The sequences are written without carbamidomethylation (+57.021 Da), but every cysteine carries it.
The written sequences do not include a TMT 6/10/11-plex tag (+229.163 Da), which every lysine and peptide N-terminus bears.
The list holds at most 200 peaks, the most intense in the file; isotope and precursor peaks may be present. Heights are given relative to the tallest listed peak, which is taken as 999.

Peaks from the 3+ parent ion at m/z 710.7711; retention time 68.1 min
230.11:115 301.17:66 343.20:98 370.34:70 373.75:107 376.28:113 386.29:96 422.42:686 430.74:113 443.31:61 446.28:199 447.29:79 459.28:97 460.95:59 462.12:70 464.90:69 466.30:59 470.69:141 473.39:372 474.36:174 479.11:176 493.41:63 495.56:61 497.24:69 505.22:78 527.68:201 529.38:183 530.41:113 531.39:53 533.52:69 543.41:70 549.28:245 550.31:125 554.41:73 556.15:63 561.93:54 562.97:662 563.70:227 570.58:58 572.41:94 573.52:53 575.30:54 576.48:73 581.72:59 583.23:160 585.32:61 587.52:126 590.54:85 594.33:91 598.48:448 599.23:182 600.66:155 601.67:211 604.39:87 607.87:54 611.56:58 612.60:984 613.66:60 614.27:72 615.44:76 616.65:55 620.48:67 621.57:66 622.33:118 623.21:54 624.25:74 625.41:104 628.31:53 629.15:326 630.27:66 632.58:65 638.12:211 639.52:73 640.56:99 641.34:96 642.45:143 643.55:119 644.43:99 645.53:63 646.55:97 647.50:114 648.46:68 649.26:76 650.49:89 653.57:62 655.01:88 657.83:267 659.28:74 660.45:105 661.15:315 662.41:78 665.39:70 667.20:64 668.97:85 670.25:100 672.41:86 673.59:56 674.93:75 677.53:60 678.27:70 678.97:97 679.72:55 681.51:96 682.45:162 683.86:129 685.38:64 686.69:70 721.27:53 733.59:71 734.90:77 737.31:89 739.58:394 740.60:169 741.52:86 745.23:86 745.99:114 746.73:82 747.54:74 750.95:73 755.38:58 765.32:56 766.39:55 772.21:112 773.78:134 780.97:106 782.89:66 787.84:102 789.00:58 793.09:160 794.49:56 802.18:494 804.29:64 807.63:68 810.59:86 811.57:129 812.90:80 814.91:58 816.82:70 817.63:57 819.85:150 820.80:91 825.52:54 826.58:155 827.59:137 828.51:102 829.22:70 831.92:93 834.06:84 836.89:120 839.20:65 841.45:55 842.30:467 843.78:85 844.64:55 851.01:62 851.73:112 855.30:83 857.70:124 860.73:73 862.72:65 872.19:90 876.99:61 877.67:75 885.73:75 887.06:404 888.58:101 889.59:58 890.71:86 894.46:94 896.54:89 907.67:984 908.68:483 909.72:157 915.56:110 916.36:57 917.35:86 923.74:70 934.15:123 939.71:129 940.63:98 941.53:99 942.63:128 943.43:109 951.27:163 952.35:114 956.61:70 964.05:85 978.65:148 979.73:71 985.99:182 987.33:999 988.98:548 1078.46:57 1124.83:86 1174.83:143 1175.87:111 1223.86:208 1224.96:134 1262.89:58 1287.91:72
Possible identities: {"ASALRDLPAVPAPLVALAR": 0.99}
Modified residues: only the fixed ones | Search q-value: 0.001 | Measured neutral mass: 2129.291 Da | Order taken from the database: R5-D6, P8-A9, V15-A18
Peak identities:
612.60 → b10++
907.67 → y9
422.42 → b6++
562.97 → b9++
908.68 → y9 13C
842.30 → b15-H2O++
739.58 → y7
661.15 → b11++
1223.86 → b10
529.38 → y5
479.11 → b7++
740.60 → y7 13C
826.58 → b6-NH3
978.65 → b18++
1174.83 → y12
642.45 → y6
1224.96 → b10 13C
836.89 → y16++
1175.87 → y12 13C
915.56 → y18++
459.28 → b3
572.41 → b4
872.19 → y17++
810.59 → y8
1124.83 → b9
745.23 → b13++
1287.91 → y13
956.61 → b7

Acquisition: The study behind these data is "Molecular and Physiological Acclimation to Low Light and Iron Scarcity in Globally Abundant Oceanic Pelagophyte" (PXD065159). Sample organism: Pelagomonas calceolata. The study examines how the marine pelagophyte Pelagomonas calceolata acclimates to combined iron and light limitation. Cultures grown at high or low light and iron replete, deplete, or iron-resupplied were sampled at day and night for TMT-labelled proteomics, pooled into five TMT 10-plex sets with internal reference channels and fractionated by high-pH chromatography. Experimental condition: strain: CCMP1756; material: cells; medium: Aquil synthetic seawater; mixed conditions: iron replete, deplete and resupply at high and low light, day and night, plus pooled reference; fraction: 10. Enzyme used for proteolysis: trypsin. Fragment spectra were generated by CID and measured on LTQ Orbitrap Velos. MS2 resolution: low (0.5 m/z tolerance).